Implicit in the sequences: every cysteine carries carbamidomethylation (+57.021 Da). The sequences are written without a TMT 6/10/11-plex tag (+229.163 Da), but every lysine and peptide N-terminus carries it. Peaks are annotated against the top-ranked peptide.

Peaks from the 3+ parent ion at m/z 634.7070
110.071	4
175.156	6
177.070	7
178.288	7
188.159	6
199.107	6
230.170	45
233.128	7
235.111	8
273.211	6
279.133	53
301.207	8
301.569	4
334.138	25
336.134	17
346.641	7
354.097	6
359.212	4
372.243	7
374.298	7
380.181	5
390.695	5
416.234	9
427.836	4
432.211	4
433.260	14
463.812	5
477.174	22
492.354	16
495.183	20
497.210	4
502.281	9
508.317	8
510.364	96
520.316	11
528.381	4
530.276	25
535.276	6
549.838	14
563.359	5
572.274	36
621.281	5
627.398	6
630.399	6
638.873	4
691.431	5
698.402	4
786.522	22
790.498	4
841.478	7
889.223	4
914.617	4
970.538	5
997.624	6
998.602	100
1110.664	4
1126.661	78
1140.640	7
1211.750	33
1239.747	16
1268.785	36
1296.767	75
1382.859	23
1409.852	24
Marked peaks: intact tag (230.170), a1 (273.211), y2 (279.133), b1 (301.207), y3 (380.181), int KPDQ (698.402), b4 (786.522), b6 (998.602), b7 (1126.661), a8 (1211.750), b8 (1239.747), b9 (1296.767), b10 (1409.852)
Call: AGAKPDQIGIITPY (prob. 99%)
Mods: only the fixed ones; Elemental formula: C82[13C]8H146N18[15N]2O24; Theoretical neutral mass: 1901.1028 Da; Precursor mass error: -1.9 ppm; Matched intensity: 45%; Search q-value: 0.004; Species: Mus musculus

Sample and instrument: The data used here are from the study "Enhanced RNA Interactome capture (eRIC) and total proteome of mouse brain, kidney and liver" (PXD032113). Species of origin: Mus musculus. Sample conditions: strain: C57BL/6J; genotype: wild type. The digest was prepared with trypsin. The experiment used Orbitrap Fusion Lumos as its mass spectrometer.